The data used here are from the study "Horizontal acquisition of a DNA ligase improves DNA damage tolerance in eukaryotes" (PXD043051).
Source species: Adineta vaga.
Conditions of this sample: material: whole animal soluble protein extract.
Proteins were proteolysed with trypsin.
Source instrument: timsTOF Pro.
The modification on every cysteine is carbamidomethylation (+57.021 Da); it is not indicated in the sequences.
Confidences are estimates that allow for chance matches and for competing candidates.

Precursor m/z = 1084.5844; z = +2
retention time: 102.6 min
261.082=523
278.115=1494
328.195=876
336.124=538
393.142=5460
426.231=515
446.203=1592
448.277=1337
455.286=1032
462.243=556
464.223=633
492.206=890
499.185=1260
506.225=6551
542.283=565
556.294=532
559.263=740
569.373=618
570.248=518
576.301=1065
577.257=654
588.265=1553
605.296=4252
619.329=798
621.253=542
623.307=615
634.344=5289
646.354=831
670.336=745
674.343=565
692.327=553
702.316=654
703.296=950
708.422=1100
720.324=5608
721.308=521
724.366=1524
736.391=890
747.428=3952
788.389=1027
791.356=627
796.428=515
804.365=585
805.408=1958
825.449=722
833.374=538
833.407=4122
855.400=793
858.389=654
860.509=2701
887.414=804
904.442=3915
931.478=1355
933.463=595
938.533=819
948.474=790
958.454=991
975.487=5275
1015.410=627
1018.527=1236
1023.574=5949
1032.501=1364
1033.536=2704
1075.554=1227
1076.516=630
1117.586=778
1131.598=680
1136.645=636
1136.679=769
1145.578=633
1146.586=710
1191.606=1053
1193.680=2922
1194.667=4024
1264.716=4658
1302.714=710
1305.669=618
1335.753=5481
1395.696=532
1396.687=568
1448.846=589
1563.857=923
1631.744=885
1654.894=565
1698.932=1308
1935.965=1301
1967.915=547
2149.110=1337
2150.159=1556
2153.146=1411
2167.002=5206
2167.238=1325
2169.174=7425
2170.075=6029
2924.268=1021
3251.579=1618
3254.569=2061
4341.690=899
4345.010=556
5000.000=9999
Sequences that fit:
1) NYDIVDIAAGIYLLGESLTK: almost certain
PTMs: none
Chemical formula: C99H158N22O32
Monoisotopic mass: 2167.1413 Da
Precursor mass error: +6.0 ppm
Bonds covered: 14 of 19
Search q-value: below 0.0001
Identified fragments: 448.277 is y4, 634.344 is y6, 747.428 is y7, 860.509 is y8, 1023.574 is y9, 1136.645 is y10, 1193.680 is y11, 1264.716 is y12, 1335.753 is y13, 1448.846 is y14, 1563.857 is y15, 278.115 is b2, 393.142 is b3, 506.225 is b4, 605.296 is b5, 720.324 is b6, 833.407 is b7, 904.442 is b8, 975.487 is b9, 1032.501 is b10, 1145.578 is b11, 588.265 is b5-NH3, 702.316 is b6-H2O, 703.296 is b6-NH3, 887.414 is b8-NH3, 958.454 is b9-NH3, 692.327 is a6, 805.408 is a7, 1117.586 is a11, 1146.586 is b11 M+1